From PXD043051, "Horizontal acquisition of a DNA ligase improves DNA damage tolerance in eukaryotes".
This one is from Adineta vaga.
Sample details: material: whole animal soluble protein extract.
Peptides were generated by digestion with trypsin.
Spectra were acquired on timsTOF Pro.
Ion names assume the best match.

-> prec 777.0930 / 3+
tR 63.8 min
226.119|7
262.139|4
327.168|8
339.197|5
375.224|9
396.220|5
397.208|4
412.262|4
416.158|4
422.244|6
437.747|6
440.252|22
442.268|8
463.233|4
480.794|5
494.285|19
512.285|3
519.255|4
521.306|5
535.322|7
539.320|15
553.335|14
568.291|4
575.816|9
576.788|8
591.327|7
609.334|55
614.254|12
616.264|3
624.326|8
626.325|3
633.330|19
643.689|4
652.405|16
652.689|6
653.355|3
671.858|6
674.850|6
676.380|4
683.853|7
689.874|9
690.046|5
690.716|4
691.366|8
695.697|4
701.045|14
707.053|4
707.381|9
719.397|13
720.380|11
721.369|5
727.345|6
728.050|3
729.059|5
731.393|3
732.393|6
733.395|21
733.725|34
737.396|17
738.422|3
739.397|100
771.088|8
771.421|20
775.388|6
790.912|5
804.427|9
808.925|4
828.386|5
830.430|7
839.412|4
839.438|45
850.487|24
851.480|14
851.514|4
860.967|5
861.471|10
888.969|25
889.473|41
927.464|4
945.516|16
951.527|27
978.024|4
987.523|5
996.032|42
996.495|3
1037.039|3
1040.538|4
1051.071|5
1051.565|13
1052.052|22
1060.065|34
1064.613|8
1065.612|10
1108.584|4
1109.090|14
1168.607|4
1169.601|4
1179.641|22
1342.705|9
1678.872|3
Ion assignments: none made
Top hit: no reliable match